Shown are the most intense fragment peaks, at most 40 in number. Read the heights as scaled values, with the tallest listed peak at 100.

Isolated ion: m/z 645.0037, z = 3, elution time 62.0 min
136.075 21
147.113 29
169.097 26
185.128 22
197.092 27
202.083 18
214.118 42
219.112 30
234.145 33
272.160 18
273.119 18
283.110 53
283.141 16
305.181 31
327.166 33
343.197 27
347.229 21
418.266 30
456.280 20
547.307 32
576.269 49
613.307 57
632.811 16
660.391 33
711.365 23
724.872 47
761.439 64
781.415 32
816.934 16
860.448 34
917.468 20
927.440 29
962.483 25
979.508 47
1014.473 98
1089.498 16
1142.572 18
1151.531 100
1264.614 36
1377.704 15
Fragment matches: 136.08 -> Imm-Y; 147.11 -> y1; 185.13 -> internal AI; 197.09 -> b2-NH3; 202.08 -> internal NS; 214.12 -> b2; 272.16 -> internal SAI; 273.12 -> internal NSA; 283.14 -> b3-H2O; 343.20 -> internal SAIA; 347.23 -> y3; 576.27 -> y10 2+; 632.81 -> y11 2+; 711.37 -> y6; 724.87 -> y13 2+; 781.42 -> y14 2+; 816.93 -> y15 2+; 860.45 -> y16 2+; 917.47 -> y17 2+; 927.44 -> y8; 1014.47 -> y9; 1151.53 -> y10; 1264.61 -> y11; 1377.70 -> y12
Interpretation: VNSAIALLHSTDNSYSLK
ID confidence: almost certain
Elemental formula: C84H137N23O29; Theoretical neutral mass: 1931.9953 Da; Mass error: -3.1 ppm; Backbone bonds with an ion: 13 of 17; Source protein: SusD/RagB family protein (PBR_2401, D8DUK8); Location: 121-138; Protein's organism: Segatella baroniae; Precursor neutral mass: 1931.989 Da

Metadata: The sample comes from Segatella baroniae B14. Experimental condition: strain: B14; material: cells; medium: M2-B. The sample was digested using trypsin. How were the spectra acquired? On Q Exactive HF, using HCD.